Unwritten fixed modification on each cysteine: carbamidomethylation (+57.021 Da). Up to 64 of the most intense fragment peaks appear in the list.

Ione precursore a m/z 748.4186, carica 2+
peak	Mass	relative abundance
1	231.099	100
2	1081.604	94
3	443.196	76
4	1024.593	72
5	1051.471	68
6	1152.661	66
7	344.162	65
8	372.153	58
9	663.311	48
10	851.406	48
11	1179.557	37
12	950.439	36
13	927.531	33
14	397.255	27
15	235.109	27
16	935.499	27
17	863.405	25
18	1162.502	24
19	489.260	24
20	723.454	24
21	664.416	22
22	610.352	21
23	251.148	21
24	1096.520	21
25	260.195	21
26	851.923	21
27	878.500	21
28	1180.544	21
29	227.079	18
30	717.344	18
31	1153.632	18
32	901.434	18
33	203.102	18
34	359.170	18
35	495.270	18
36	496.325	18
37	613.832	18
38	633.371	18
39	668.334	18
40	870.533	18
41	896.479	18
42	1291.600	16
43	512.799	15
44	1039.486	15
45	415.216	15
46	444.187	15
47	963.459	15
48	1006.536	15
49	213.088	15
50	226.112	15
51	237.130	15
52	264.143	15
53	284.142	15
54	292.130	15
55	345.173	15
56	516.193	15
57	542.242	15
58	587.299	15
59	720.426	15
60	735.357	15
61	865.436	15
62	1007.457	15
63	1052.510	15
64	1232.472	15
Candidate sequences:
* TEIAGPGFINVHLK (0.99)
Formula: C69H110N18O19; Precursor error: +2.1 ppm; Matched intensity: 33%; Bonds covered: 10 of 13; Neutral mass: 1494.823 Da; Order not fixed by the main ion series: T1-E2, I9-N10, L13-K14
Fragment matches: 203.102 a2, 213.088 b2-H2O, 231.099 b2, 260.195 y2, 359.170 internal-GPGF, 397.255 y3, 415.216 b4, 496.325 y4, 512.799 y9^2, 633.371 y12^2, 723.454 y6, 870.533 y7, 927.531 y8, 1024.593 y9, 1081.604 y10, 1152.661 y11

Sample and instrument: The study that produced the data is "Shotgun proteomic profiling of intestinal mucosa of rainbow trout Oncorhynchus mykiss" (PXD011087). organism=Oncorhynchus mykiss. Conditions of this sample: material: posterior intestinal mucosa; treatment: Yersinia ruckeri biotype 2 (A7959-11) bath exposure; time: 3 days post exposure; extract: FASP tryptic digest. Digestion: trypsin. Mass spectrometer: TripleTOF 5600.